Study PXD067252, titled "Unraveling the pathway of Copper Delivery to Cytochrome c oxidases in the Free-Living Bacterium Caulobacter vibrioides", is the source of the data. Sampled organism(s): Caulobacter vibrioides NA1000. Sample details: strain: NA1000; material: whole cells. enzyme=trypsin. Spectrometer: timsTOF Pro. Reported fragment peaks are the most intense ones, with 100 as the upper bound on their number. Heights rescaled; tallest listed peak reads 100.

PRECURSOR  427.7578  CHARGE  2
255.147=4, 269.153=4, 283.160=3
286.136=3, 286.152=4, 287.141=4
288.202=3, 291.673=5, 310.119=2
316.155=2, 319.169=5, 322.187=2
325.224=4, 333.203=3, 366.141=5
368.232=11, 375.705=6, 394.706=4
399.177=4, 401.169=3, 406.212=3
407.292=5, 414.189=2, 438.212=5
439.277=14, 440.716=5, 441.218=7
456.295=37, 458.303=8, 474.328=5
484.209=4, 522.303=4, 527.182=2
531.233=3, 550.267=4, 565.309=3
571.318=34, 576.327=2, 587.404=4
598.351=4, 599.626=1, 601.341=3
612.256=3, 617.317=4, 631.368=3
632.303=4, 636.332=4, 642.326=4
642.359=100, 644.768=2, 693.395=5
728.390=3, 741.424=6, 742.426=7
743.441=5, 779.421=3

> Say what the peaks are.
  288.20 y2 +LR
  456.30 y4 +AP
  571.32 y5 +D
  642.36 y6 +A
  741.42 y7 +V
  368.23 y3-NH3

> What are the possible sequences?
LVADAPLR
How sure: confident, 99%

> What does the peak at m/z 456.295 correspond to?
m/z 456.295 is due to y4, that is, the last 4 residues (APLR), charge 1+.

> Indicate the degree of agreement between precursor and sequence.
m/z calculated: 427.7584. Resulting error: -1.3 ppm.